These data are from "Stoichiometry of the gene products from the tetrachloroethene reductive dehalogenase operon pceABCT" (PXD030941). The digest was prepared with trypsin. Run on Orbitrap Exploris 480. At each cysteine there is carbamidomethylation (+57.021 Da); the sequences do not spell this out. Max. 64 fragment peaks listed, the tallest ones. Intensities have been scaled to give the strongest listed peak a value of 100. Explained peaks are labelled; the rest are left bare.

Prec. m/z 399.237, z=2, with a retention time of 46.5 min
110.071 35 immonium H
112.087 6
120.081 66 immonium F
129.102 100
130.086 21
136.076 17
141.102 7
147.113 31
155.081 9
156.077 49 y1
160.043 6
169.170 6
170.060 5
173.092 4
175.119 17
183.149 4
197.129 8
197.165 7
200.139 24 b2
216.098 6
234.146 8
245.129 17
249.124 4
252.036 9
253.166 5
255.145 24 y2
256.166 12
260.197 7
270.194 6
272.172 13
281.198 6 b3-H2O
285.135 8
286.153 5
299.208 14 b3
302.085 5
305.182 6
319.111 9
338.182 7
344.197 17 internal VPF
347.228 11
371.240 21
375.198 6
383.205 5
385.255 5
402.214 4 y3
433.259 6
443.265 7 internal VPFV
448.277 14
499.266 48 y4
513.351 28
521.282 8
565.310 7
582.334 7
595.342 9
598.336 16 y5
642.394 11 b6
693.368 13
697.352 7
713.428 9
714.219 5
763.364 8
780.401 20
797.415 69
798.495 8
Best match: AKVPFVH, confident, 98%
Modifications: none | Theoretical neutral mass: 796.4596 Da | Share of listed intensity explained: 33% | Bond coverage: 5 of 6 | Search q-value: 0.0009